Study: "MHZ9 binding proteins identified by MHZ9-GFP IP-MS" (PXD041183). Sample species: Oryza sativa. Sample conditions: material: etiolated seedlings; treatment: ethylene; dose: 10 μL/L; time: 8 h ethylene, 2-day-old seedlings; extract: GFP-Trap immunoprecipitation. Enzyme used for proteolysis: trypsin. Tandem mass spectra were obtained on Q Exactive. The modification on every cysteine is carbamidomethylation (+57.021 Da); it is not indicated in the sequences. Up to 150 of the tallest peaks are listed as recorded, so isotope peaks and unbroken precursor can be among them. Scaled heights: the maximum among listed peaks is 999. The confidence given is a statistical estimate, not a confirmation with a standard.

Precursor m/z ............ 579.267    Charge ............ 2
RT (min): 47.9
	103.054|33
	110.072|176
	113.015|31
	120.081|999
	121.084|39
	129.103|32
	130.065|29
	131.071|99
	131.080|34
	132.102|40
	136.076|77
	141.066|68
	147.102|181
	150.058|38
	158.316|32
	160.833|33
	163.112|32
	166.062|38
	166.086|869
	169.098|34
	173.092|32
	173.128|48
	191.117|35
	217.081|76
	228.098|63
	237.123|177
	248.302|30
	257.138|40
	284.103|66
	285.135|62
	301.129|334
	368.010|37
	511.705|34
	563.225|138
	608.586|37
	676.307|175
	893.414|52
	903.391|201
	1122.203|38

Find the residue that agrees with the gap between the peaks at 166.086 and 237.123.
Gap: 71.037 | Match: alanine (A) | Residue mass: 71.037

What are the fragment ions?
imm. F: 120.081
y1: 166.086
b2: 301.129
b8-H2O: 903.391
y2: 237.123
imm. H: 110.072
b5: 676.307
b4: 563.225
imm. Y: 136.076
int HF: 285.135
int HF-CO: 257.138
imm. F M+1: 121.084
int TA: 173.092

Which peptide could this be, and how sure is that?
YHFDLSGTAF (99%)

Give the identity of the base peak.
m/z: 120.081 | Ion: imm. F | Description: the immonium ion of phenylalanine

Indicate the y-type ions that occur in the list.
y1 and y2.

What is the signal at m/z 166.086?
The identity of the m/z 166.086 peak is y1: the last residue (F), charge 1+.

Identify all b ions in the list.
b2, b4 and b5.